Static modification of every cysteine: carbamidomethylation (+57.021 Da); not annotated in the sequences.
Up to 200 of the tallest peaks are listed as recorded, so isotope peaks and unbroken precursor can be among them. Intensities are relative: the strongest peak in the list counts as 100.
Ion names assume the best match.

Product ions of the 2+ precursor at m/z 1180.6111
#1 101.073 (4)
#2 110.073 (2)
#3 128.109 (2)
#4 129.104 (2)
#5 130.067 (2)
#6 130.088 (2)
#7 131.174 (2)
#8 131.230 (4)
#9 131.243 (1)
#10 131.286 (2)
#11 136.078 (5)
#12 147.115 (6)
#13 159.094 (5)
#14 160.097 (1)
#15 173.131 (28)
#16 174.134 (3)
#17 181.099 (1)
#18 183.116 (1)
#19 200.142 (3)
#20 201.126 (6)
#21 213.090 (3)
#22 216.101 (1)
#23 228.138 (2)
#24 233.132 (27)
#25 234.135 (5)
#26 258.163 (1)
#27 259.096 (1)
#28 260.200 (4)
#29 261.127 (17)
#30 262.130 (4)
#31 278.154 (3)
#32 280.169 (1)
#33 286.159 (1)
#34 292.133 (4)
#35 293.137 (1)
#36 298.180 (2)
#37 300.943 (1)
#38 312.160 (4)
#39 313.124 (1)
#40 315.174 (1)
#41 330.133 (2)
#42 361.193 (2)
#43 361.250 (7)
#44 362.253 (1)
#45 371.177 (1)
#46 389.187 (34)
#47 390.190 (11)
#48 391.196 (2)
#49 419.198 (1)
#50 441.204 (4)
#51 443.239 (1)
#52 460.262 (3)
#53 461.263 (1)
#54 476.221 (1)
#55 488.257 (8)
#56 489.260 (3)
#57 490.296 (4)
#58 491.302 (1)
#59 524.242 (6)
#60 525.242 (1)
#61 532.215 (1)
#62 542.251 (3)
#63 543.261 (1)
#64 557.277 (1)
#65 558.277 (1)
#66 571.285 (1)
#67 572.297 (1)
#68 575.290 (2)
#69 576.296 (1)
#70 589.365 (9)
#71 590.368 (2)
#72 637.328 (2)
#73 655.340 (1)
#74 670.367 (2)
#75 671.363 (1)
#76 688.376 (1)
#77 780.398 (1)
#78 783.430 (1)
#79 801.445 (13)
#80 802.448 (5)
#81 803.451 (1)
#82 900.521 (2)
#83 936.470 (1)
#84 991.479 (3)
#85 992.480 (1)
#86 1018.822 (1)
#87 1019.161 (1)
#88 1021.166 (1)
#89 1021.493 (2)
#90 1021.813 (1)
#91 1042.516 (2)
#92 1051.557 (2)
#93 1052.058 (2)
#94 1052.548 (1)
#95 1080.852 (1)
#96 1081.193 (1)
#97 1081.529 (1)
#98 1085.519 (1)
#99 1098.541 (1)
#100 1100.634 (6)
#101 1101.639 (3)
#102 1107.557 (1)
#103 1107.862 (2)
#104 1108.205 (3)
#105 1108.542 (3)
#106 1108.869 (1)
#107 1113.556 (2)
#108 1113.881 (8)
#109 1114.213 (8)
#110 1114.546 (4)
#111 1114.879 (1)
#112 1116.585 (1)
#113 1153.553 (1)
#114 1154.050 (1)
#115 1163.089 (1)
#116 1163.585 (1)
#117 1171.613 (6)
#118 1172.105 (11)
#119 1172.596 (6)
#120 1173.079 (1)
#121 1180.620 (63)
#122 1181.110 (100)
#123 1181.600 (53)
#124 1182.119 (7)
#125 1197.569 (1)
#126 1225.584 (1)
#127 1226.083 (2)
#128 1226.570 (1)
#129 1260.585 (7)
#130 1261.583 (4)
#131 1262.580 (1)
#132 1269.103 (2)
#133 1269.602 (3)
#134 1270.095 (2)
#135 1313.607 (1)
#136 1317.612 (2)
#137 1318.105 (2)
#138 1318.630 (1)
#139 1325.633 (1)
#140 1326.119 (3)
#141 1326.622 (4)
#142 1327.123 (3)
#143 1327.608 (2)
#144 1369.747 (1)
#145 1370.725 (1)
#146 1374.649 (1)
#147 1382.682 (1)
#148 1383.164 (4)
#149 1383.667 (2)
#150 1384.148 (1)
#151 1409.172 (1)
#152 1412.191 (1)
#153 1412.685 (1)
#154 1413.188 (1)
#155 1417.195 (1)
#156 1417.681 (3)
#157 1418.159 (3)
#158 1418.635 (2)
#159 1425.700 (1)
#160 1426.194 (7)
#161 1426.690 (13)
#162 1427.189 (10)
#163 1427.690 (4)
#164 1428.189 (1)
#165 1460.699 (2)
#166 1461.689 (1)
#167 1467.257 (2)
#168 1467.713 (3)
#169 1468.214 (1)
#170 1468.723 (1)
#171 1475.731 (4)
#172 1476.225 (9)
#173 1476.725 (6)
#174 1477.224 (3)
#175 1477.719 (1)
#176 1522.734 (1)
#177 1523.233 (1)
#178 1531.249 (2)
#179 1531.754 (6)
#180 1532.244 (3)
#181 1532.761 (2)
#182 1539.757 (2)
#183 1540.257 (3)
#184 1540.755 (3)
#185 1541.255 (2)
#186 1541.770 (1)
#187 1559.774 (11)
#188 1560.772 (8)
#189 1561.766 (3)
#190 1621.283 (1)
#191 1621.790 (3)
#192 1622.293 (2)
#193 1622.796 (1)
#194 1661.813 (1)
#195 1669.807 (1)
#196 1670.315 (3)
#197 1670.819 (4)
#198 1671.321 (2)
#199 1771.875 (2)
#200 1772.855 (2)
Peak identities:
- y1, 147.12
- y2, 260.20
- y3, 361.25
- y4, 490.30
- y5, 589.37
- y7, 801.45
- y8, 900.52
- y10, 1100.63
- y13, 1369.75
- y20²⁺, 1051.56
- b2, 259.10
- b3, 330.13
- b5, 532.22
- b9, 991.48
- b12, 1260.59
- b14, 1460.70
- b15, 1559.77
- b15²⁺, 780.40
- b21²⁺, 1107.56
- y1-H2O, 129.10
- y1-NH3, 130.09
- y7-H2O, 783.43
- b21-H2O²⁺, 1098.54
- precursor-H2O²⁺, 1171.61
- precursor-NH3²⁺, 1172.11
- y3 iso1, 362.25
- y4 iso1, 491.30
- y5 iso1, 590.37
- y7 iso1, 802.45
- y7 iso2, 803.45
- b9 iso1, 992.48
- y20²⁺ iso1, 1052.06
- y10 iso1, 1101.64
- b12 iso1, 1261.58
- b12 iso2, 1262.58
- b15 iso1, 1560.77
- b15 iso2, 1561.77
Proposed sequence: EEAMAFGVRPGDSIVPDVETIK
ID confidence: almost certain, 99%
Modifications: none | Molecular formula: C103H166N26O35S | Share of listed intensity explained: 16% | Bond coverage: 12 of 21 | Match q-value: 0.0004 | Protein match: Glutamyl aminopeptidase (pepA, A0AAW9KAD4) | Residues: 148-169 | Organism: Carnobacterium maltaromaticum

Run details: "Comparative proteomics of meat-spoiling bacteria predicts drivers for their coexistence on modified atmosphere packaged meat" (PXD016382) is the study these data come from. Digestion was done with trypsin. Tandem mass spectra were obtained on Q Exactive HF-X by means of HCD fragmentation.